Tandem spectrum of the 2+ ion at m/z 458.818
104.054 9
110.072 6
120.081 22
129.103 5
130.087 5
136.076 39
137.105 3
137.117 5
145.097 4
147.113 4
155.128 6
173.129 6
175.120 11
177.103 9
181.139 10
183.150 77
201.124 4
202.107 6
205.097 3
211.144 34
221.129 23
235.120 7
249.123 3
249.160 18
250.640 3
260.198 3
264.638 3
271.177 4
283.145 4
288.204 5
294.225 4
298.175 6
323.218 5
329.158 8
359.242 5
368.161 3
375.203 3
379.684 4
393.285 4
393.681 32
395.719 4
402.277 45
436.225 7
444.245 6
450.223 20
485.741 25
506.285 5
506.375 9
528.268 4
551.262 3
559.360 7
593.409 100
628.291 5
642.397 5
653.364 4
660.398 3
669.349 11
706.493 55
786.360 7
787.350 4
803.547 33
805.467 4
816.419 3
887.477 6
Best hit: IPISLVLR[+6.0201] (confident)
PTMs: a heavy SILAC label on R8
Molecular formula: C37[13C]6H79N11O10
Calculated monoisotopic mass: 915.6213 Da
Matched intensity: 49%
Bond coverage: 6 of 7
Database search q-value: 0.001
Protein match: Serine/threonine-protein kinase OSR1 (OXSR1, O95747)
Neutral mass: 915.621 Da
Annotated peaks: {"y1+ +R[+6.0201]": 181.139, "y2+ +L": 294.225, "y4+ +LV": 506.375, "y5+ +S": 593.409, "y6+ +I": 706.493, "y7+ +P": 803.547, "y7++": 402.277, "b2+ +IP": 211.144, "y5-H2O++": 288.204, "a2+": 183.150, "internal IS-CO": 173.129, "internal IS": 201.124, "internal PIS": 298.175}

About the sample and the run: Biological source: Homo sapiens. Gastric cancer cell lysates mixed with a heavy SILAC-labelled reference proteome, digested, peptides fractionated, and fractions analysed by LC-MS/MS on a Q Exactive. Conditions of this sample: strain: SNU-1; material: cells; health: stomach cancer; fraction: fraction 7. Proteins were proteolysed with trypsin. Measured on Q Exactive (HCD).